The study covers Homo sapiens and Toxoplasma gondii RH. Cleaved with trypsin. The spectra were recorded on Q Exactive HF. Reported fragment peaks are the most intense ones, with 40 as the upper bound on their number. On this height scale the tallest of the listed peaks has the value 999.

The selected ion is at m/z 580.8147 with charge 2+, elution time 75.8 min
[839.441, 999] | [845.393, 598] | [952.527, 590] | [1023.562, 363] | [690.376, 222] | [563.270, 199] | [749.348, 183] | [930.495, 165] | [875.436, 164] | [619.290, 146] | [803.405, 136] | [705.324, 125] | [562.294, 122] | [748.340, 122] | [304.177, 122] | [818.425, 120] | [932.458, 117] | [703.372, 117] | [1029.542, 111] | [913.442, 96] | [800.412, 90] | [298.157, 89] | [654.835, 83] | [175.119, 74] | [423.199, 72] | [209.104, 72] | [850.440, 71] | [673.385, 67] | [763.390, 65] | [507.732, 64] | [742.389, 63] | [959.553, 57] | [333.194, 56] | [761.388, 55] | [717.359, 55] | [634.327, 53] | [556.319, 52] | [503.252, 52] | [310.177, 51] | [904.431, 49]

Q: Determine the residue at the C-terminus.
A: Arginine, R.

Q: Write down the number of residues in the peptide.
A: 10 residues long.

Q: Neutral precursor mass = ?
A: The neutral mass is 1159.615 Da, from (m/z − 1.00728) × 2.

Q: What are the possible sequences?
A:
1) HALPFYASVR - secure

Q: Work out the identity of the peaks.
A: y7 (839.441); y8 (952.527); y9 (1023.562); b3-18 (304.177); b7 (800.412); y1 (175.119); b2 (209.104); y6 (742.389)

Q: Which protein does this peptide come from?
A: Pre-mRNA-splicing regulator WTAP (TGVEG_212955, V4YR36, Toxoplasma gondii), residues 478 to 487; the same sequence is also encoded elsewhere (other genes: 1).

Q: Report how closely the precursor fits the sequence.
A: Theoretical m/z = 580.8142, thus error = +0.9 ppm.